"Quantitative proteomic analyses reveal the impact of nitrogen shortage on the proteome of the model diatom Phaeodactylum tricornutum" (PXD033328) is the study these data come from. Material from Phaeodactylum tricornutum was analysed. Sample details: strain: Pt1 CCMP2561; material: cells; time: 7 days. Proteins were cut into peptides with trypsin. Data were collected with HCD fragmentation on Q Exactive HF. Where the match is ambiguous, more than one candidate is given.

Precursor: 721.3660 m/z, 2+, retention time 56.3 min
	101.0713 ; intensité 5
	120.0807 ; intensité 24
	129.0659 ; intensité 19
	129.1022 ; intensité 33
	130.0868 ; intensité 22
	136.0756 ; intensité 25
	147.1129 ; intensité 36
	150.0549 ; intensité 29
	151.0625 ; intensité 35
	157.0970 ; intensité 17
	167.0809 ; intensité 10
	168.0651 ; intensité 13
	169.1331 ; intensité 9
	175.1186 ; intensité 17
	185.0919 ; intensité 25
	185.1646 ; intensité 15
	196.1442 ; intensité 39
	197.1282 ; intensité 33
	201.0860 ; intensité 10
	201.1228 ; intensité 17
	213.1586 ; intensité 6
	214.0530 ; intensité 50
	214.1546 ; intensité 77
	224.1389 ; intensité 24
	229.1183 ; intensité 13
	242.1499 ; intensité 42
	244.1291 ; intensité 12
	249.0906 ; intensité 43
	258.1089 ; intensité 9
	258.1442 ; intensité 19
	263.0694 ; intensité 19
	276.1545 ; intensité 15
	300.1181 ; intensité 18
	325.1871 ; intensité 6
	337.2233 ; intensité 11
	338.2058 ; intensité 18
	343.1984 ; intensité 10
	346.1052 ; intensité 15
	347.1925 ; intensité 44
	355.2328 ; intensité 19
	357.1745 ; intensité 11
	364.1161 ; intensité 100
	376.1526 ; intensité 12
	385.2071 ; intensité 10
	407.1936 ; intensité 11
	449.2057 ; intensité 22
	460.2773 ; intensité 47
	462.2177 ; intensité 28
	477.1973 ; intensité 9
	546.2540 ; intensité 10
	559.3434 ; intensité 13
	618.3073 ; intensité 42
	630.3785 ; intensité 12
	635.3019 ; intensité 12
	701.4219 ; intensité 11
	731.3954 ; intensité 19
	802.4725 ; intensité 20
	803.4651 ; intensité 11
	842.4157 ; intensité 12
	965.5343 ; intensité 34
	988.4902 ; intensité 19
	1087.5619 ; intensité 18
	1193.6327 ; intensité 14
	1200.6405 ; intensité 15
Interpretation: TM(ox)DIYTAAVLAEK
Estimated probability: 99%
Formula: C63H104N14O22S; Matched intensity: 44%; Cleavages seen: 11 of 12; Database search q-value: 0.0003
What each peak is: y1-H2O = 129.1022; y1-NH3 = 130.0868; imm. Y = 136.0756; y1 = 147.1129; b2-CH4SO = 185.0919; internal TAA = 244.1291; b2 = 249.0906; y2-H2O = 258.1442; y2 = 276.1545; b3-CH4SO = 300.1181; internal TAAV = 343.1984; b3-H2O = 346.1052; y3 = 347.1925; b3 = 364.1161; internal M(ox)DI = 376.1526; internal YTAA = 407.1936; a4 = 449.2057; y4 = 460.2773; b4 = 477.1973; y5 = 559.3434; y6 = 630.3785; y7 = 701.4219; y8 = 802.4725; y9 = 965.5343; y11 = 1193.6327
Apparently also in the isolation window: QIIVEQLGVDAEK (2+, m/z 721.40): b2 = 242.1499; b3 = 355.2328; y4 = 462.2177; y6 = 618.3073; y7 = 731.3954; y9 = 988.4902; y10 = 1087.5619; y11 = 1200.6405